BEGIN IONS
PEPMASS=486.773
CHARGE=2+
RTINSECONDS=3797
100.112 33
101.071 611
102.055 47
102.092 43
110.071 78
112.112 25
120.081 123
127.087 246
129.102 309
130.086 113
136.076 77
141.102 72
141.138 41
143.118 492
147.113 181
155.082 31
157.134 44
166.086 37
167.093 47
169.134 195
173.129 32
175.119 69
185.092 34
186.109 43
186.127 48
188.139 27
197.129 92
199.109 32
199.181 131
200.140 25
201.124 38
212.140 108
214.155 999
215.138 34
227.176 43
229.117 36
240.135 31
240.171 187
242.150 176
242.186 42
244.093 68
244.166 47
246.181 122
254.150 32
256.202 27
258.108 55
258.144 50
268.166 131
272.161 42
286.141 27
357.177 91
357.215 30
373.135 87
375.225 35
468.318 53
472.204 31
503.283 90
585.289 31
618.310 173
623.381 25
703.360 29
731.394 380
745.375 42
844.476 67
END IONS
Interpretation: [+57.0215]-ALIDQEVK
Certainty: 0.85
Close rivals: none of these, probability 0.15
Molecular formula: C42H73N11O15
Monoisotopic mass: 971.5288 Da
Bond coverage: 7 of 7
From protein: Acyl-protein thioesterase 1 (LYPLA1, O75608)
Position in protein: 98-105
Residues the ladder does not order: none
Assignments: 101.07 = a1 | 102.06 = Imm-E | 129.10 = y1-H2O | 130.09 = y1-NH3 | 147.11 = y1 | 199.18 = int LI-CO | 201.12 = int ID-CO | 214.16 = a2 | 227.18 = int LI | 229.12 = int ID | 242.15 = b2 | 244.09 = int DQ | 246.18 = y2 | 258.11 = int QE | 357.18 = int IDQ | 357.22 = y3-H2O | 373.14 = int DQE | 375.23 = y3 | 472.20 = int DQEV | 503.28 = y4 | 618.31 = y5 | 731.39 = y6 | 844.48 = y7

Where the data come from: The sample analysed here came from Homo sapiens. Sample details: material: skin stratum corneum (tape strip); clinical group: actinic keratosis lesion. enzyme=trypsin. Instrument used: Q Exactive. Fragmentation used: HCD.